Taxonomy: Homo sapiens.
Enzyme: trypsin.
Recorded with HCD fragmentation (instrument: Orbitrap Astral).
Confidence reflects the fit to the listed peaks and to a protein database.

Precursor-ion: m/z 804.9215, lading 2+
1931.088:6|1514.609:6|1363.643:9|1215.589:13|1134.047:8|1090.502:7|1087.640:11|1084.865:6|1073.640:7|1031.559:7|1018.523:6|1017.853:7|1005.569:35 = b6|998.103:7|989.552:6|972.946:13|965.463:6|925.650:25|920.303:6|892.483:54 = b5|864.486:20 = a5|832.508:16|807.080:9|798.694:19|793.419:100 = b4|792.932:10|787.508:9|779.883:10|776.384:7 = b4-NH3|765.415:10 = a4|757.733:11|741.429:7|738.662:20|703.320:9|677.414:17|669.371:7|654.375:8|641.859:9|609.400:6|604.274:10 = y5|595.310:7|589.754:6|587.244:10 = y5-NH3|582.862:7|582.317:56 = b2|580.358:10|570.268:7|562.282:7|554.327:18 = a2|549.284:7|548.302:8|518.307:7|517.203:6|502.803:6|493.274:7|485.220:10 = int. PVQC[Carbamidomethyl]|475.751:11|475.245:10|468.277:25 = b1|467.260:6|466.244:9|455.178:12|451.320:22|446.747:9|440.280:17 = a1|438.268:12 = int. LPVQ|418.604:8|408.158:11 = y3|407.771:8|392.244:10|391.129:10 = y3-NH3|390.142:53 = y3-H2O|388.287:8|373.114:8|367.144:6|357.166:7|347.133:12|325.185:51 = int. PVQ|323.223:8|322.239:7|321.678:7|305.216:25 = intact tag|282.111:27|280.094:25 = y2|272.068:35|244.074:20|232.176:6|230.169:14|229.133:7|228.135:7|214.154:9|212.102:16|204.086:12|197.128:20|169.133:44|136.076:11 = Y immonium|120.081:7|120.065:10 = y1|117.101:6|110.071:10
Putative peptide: [TMTpro]-YNPNVLPVQC[Carbamidomethyl]T
Match confidence: 0.99
Runners-up: nothing close
Mods: a TMTpro tag on the N-terminus and carbamidomethylation on C10
Molecular formula: C65[13C]7H114N16[15N]2O21S
Error: -1.1 ppm
Intensity explained: 41%
Source protein: Sodium/potassium-transporting ATPase subunit beta-1 (ATP1B1, P05026)